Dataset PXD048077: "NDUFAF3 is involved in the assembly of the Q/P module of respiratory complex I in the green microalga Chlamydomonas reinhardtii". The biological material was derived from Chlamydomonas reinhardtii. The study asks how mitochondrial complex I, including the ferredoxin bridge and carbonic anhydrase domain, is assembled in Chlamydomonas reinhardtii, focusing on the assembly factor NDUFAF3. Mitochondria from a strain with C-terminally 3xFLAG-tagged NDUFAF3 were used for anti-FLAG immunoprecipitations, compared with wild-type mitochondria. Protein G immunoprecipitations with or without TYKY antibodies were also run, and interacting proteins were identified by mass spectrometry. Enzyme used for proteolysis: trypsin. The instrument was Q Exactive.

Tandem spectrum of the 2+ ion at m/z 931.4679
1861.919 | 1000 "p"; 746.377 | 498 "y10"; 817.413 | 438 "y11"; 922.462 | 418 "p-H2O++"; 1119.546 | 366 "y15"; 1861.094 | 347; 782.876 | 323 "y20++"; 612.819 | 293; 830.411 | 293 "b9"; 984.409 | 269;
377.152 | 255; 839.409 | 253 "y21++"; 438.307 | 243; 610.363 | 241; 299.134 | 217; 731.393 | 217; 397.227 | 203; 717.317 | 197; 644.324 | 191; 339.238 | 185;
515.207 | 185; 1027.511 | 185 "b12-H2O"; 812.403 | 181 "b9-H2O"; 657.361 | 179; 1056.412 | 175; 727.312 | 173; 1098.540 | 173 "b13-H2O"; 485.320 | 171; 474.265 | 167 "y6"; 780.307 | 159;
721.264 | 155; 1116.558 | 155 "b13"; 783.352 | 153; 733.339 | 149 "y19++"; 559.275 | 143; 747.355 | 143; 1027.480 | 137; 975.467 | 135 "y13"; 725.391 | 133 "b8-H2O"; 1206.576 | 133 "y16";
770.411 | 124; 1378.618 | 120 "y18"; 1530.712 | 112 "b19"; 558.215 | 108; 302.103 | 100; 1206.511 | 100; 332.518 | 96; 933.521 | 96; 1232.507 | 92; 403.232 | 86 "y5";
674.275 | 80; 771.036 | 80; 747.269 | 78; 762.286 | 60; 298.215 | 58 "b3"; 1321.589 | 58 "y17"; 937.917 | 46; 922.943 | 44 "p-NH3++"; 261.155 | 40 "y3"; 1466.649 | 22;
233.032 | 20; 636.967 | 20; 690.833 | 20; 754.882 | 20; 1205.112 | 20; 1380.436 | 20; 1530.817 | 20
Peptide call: LALVSGDSSGSAASGGAAAAGGK
How sure: 0.99
Not ruled out: none
Modifications: none
Matched intensity: 49%
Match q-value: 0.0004
Protein match: Uncharacterized protein (CHLRE_12g544600v5, A0A2K3D6M4)
Taxon: Chlamydomonas reinhardtii
Observed mass: 1860.921 Da